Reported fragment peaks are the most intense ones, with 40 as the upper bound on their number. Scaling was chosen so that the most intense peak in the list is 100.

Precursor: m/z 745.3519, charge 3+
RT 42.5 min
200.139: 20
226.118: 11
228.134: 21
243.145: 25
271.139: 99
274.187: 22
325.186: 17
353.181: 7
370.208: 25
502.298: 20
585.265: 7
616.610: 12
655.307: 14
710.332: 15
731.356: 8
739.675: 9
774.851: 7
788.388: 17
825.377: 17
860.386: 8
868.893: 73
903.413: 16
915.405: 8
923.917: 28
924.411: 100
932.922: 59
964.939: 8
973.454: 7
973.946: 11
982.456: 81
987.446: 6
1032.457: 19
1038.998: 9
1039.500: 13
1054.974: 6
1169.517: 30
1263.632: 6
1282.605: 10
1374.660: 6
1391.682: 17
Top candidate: (carb)-NIVQSTEHLHEDNGDVEVR (confident, 99%)
PTMs: carbamylation on the N-terminus
Theoretical neutral mass: 2233.0360 Da
Explained intensity: 88%
Bond coverage: 14 of 18
Organism: Homo sapiens
Measured neutral mass: 2233.034 Da
Residues whose order the peaks leave open: N13-D15, V16-E17, V18-R19
Fragment matches:
m/z 274.187: y2
m/z 502.298: y4
m/z 788.388: y7
m/z 903.413: y8
m/z 1032.457: y9
m/z 1169.517: y10
m/z 585.265: y10²⁺
m/z 1282.605: y11
m/z 710.332: y12²⁺
m/z 774.851: y13²⁺
m/z 825.377: y14²⁺
m/z 868.893: y15²⁺
m/z 932.922: y16²⁺
m/z 982.456: y17²⁺
m/z 655.307: y17³⁺
m/z 1038.998: y18²⁺
m/z 271.139: b2
m/z 370.208: b3
m/z 860.386: y15-NH3²⁺
m/z 923.917: y16-H2O²⁺
m/z 924.411: y16-NH3²⁺
m/z 973.454: y17-H2O²⁺
m/z 973.946: y17-NH3²⁺
m/z 353.181: b3-NH3
m/z 243.145: a2
m/z 739.675: prec-NH3³⁺
m/z 200.139: internal VQ-CO
m/z 228.134: internal VQ
m/z 1039.500: y18²⁺+i

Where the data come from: The biological material was derived from Homo sapiens. Sample conditions: strain: BT-474; material: cultured breast cancer cells; extract: full proteome, hydrophilic strong anion exchange fractionation; fraction: 19. The sample was digested using trypsin. These are HCD spectra.